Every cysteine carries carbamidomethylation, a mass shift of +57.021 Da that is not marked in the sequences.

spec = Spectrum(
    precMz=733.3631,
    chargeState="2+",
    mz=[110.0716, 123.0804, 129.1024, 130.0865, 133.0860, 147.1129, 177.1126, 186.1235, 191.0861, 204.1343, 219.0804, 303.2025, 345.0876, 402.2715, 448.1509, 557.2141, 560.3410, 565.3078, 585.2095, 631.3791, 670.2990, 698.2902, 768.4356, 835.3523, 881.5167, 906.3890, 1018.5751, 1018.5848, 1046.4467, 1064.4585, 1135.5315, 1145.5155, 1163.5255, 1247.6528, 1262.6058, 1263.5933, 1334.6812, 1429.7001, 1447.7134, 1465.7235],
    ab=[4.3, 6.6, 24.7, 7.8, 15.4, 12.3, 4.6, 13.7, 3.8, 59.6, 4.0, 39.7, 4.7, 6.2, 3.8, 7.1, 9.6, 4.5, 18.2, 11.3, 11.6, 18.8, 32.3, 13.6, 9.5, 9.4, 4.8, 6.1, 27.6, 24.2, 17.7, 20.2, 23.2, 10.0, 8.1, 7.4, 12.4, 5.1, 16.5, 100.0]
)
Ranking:
* MSGGDHIHAGTVVGK, 99%
Modified residues: none | Chemical formula: C61H100N20O20S | Calculated mass: 1464.7143 Da | Intensity explained: 89% | Cleavages seen: 11 of 14 | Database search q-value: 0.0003 | Observed mass: 1464.712 Da
Identified fragments: 110.0716 (immonium H), 129.1024 (y1-H2O), 130.0865 (y1-NH3), 147.1129 (y1), 186.1235 (y2-H2O), 191.0861 (a2), 204.1343 (y2), 219.0804 (b2), 303.2025 (y3), 402.2715 (y4), 448.1509 (b5), 557.2141 (a6), 560.3410 (y6), 585.2095 (b6), 631.3791 (y7), 670.2990 (a7), 698.2902 (b7), 768.4356 (y8), 835.3523 (b8), 881.5167 (y9), 906.3890 (b9), 1018.5751 (y10), 1046.4467 (b11-H2O), 1064.4585 (b11), 1135.5315 (a12), 1145.5155 (b12-H2O), 1163.5255 (b12), 1247.6528 (y13), 1262.6058 (b13), 1334.6812 (y14), 1465.7235 (prec)

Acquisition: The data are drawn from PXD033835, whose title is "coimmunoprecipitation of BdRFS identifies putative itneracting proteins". This one is from Brachypodium distachyon. Conditions of this sample: material: leaf; health: healthy; extract: co-immunoprecipitation eluate, in-gel trypsin digest. The enzyme used for digestion was trypsin. Note that the instrument was Q Exactive HF. Charge deconvolution was applied to those fragments whose charge was readable.